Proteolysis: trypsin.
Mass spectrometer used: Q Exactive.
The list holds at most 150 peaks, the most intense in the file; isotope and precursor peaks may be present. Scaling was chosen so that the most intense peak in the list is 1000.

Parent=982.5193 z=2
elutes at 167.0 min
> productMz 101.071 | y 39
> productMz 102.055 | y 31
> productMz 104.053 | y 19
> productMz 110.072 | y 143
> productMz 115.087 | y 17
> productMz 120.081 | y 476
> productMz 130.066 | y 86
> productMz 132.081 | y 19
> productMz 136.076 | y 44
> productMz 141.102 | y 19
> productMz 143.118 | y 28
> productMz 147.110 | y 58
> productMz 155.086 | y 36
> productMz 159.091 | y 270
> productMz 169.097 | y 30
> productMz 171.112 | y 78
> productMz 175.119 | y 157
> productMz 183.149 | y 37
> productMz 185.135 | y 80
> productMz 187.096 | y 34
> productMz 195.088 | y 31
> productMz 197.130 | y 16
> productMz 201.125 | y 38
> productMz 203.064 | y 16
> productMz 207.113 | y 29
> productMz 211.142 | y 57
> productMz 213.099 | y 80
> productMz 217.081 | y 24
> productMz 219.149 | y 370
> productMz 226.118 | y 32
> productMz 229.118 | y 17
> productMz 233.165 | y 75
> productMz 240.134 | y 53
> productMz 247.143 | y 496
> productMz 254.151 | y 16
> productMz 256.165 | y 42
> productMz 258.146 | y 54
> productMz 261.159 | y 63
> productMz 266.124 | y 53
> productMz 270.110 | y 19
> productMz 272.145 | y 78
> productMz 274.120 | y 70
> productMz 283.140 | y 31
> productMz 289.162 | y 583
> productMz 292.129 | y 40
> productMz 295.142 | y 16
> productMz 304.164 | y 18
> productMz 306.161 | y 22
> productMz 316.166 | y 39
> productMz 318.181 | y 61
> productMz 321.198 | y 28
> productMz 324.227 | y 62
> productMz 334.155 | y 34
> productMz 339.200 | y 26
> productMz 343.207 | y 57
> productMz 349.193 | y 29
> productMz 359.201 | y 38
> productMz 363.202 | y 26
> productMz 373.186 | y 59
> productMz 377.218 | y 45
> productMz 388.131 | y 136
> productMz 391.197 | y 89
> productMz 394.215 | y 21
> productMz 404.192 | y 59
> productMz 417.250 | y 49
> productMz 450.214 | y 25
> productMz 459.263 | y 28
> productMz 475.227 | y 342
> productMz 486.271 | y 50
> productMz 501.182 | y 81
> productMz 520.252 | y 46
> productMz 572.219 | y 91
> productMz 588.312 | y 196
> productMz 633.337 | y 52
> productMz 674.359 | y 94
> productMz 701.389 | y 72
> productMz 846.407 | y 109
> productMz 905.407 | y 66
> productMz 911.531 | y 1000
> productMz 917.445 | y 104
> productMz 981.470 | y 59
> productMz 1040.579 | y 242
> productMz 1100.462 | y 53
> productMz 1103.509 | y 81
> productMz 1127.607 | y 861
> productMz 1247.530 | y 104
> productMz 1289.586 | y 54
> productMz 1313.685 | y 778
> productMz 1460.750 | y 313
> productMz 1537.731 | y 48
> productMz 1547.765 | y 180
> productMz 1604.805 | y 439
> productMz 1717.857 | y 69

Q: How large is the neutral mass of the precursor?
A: 1963.024 Da, which is the difference m/z − 1.00728 multiplied by 2.

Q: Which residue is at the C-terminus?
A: Arginine [R].

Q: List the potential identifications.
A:
1) VFIGSFWSEPLLIADNR [99%]

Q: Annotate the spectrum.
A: immonium E at 102.055 | immonium F at 120.081 | int IG-CO at 143.118 | immonium W at 159.091 | int IG at 171.112 | y1 at 175.119 | int PL-CO at 183.149 | int PL at 211.142 | int SE at 217.081 | a2 at 219.149 | int FI-CO at 233.165 | int IGS-H2O at 240.134 | b2 at 247.143 | int IGS at 258.146 | int FI at 261.159 | int WS at 274.120 | y2 at 289.162 | int GSF at 292.129 | int FW-CO at 306.161 | int FIG at 318.181 | int PLL at 324.227 | int FW at 334.155 | y3 at 404.192 | b4 at 417.250 | y4 at 475.227 | b5-H2O at 486.271 | y5 at 588.312 | b6-H2O at 633.337 | y6 at 701.389 | y8 at 911.531 | y9 at 1040.579 | y10 at 1127.607 | y11 at 1313.685 | y12 at 1460.750 | y13 at 1547.765 | y14 at 1604.805